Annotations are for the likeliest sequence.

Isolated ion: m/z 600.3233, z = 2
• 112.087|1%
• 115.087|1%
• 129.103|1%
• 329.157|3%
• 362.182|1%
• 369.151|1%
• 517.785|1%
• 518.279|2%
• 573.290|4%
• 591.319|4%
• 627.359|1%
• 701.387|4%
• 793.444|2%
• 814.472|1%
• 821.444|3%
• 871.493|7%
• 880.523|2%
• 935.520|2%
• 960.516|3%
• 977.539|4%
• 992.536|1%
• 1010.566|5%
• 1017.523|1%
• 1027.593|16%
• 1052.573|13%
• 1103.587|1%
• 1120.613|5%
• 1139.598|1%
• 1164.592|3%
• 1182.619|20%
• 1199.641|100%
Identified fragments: 112.087 R-NH3 immonium | 329.157 b3 | 362.182 y3-NH3 | 369.151 b4-NH3 | 517.785 b10(2+) | 573.290 y5 | 591.319 precursor-H2O(2+) | 627.359 b6 | 701.387 y6 | 793.444 a8 | 814.472 y7 | 821.444 b8 | 871.493 y8 | 960.516 b9-NH3 | 977.539 b9 | 1010.566 y9-NH3 | 1027.593 y9 | 1199.641 precursor
Suggested sequence: GDRGIKGHRGF
Estimated confidence: 99%
Not ruled out: -
Mods: none; Formula: C51H82N20O14; Bonds covered: 8 of 10; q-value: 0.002; Organism: Homo sapiens; Stretches of unproven order: G1-D2, G7-H8

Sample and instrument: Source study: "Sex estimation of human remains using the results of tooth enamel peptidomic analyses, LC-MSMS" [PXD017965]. Taxon: Homo sapiens. The study tests whether LC-MS/MS peptidomics of tooth enamel can estimate the sex of human remains by detecting X- and Y-chromosome amelogenin peptides. Teeth from 23 individuals of different archaeological age, preservation state and tooth generation (deciduous and permanent) were acid-etched and analysed. Two teeth were etched three times in succession; the others were etched once. Proteolytic digestion was not part of the sample preparation. Run on Q Exactive.